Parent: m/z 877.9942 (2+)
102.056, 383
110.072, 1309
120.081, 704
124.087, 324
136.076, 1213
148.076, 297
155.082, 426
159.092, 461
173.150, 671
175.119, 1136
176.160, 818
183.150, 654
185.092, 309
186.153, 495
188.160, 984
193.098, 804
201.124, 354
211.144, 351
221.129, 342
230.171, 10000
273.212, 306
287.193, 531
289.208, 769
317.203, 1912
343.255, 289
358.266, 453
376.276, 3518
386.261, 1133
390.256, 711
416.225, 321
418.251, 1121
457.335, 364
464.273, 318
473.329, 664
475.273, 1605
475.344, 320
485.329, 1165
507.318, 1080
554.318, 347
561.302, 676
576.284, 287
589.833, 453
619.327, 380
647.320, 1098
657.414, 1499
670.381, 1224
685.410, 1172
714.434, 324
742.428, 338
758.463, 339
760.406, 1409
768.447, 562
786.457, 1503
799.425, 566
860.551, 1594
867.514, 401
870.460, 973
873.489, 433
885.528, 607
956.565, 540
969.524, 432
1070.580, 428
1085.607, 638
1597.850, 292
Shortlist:
- [+229.1629]-STGPITVAEYMK[+229.1629] (99%)
Chemical formula: C73[13C]8H133N15[15N]2O23S; Share of listed intensity explained: 60%; Cleavages seen: 10 of 11; Protein: Protein arginine methyltransferase NDUFAF7, mitochondrial (Ndufaf7, Q9CWG8); Precursor neutral mass: 1753.974 Da; Order not fixed by the main ion series: P4-I5
Peaks accounted for:
102.056, 383 "E immonium"
110.072, 1309 "?"
120.081, 704 "?"
124.087, 324 "?"
136.076, 1213 "Y immonium"
148.076, 297 "?"
155.082, 426 "?"
159.092, 461 "?"
173.150, 671 "?"
175.119, 1136 "?"
176.160, 818 "?"
183.150, 654 "?"
185.092, 309 "?"
186.153, 495 "?"
188.160, 984 "?"
193.098, 804 "?"
201.124, 354 "?"
211.144, 351 "?"
221.129, 342 "?"
230.171, 10000 "intact tag"
273.212, 306 "?"
287.193, 531 "?"
289.208, 769 "a1"
317.203, 1912 "b1"
343.255, 289 "?"
358.266, 453 "y1-H2O"
376.276, 3518 "y1"
386.261, 1133 "?"
390.256, 711 "a2"
416.225, 321 "?"
418.251, 1121 "b2"
457.335, 364 "?"
464.273, 318 "?"
473.329, 664 "?"
475.273, 1605 "b3"
475.344, 320 "?"
485.329, 1165 "?"
507.318, 1080 "y2"
554.318, 347 "b4-H2O"
561.302, 676 "?"
576.284, 287 "?"
589.833, 453 "?"
619.327, 380 "?"
647.320, 1098 "?"
657.414, 1499 "a5"
670.381, 1224 "y3"
685.410, 1172 "b5"
714.434, 324 "?"
742.428, 338 "?"
758.463, 339 "a6"
760.406, 1409 "?"
768.447, 562 "b6-H2O"
786.457, 1503 "b6"
799.425, 566 "y4"
860.551, 1594 "?"
867.514, 401 "b7-H2O"
870.460, 973 "y5"
873.489, 433 "?"
885.528, 607 "b7"
956.565, 540 "b8"
969.524, 432 "y6"
1070.580, 428 "y7"
1085.607, 638 "b9"
1597.850, 292 "?"

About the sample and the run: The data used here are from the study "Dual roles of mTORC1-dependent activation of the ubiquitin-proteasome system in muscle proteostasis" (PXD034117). The sample was taken from Mus musculus. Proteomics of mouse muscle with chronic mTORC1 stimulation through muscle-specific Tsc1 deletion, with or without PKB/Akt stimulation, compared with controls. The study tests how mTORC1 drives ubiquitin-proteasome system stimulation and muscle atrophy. Sample conditions: material: skeletal muscle. Digestion enzyme: trypsin. Data acquired on Q Exactive HF.